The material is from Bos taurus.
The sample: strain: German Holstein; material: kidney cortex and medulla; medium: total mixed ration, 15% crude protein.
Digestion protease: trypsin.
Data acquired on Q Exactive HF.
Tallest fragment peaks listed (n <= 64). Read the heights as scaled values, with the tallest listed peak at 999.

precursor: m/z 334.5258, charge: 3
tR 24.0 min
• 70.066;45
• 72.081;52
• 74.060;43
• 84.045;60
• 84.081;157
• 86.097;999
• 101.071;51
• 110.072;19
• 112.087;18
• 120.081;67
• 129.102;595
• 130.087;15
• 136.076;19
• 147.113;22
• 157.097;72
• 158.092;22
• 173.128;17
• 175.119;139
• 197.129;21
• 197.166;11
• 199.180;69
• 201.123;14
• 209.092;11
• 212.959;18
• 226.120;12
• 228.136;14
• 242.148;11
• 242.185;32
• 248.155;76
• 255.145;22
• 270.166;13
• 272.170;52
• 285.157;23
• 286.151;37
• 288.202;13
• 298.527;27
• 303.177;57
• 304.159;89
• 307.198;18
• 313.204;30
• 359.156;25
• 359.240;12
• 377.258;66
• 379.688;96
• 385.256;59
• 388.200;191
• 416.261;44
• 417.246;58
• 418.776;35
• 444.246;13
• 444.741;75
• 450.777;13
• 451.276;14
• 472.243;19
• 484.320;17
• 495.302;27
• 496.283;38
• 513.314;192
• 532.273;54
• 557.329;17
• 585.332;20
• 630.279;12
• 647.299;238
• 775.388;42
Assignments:
84.045 imm E-H2O
84.081 imm K-NH3
86.097 imm L/I
112.087 imm R-NH3
158.092 y1-NH3
175.119 y1
199.180 a2
242.185 int IK
286.151 y2-H2O
304.159 y2
359.156 int KDD
379.688 y6-NH3++
388.200 y6++
417.246 y3
444.741 y7++
472.243 int IKDD
532.273 y4
630.279 y5-NH3
647.299 y5
775.388 y6
Possible peptides:
#1 LIKDDIER - very strong, 99%
Molecular formula: C43H76N12O15
Mass error: +0.3 ppm
Backbone bonds with an ion: 7 of 7
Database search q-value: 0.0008
Taxon: Bos taurus
Measured neutral mass: 1000.556 Da